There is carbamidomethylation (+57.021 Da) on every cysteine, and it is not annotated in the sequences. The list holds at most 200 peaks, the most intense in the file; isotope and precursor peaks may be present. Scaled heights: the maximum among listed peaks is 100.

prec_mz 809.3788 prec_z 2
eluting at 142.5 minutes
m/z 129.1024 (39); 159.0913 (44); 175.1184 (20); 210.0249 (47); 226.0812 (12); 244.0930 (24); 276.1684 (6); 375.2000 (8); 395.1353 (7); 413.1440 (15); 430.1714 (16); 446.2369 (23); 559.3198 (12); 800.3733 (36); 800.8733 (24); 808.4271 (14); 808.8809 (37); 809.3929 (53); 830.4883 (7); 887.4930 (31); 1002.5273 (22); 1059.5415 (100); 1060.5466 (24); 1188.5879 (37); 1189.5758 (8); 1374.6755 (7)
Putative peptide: QDWEGN(deam)GGTLLAAER (70%); alternatively QDWEGN(deam)GGTIIAAER (25%)
The I/L forms fit the peaks equally well.
Fragment matches (best match):
m/z 175.1184: y1
m/z 375.2000: y3
m/z 446.2369: y4
m/z 559.3198: y5
m/z 830.4883: y8
m/z 887.4930: y9
m/z 1002.5273: y10
m/z 1059.5415: y11
m/z 1188.5879: y12
m/z 1374.6755: y13
m/z 244.0930: b2
m/z 430.1714: b3
m/z 226.0812: b2-H2O
m/z 413.1440: b3-NH3
m/z 800.3733: parent-H2O++
m/z 159.0913: Imm-W
m/z 800.8733: parent-H2O++ isotope
m/z 1060.5466: y11 isotope

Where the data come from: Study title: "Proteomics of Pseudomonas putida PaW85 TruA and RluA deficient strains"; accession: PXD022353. The sample derives from Pseudomonas putida KT2440. Experimental condition: strain: PaW85 (KT2440 isogenic); material: whole cells; genotype: wild type; medium: M9 glucose + casamino acids; time: mid-log phase. Cleavage enzyme: trypsin. The instrument in this experiment was LTQ Orbitrap XL.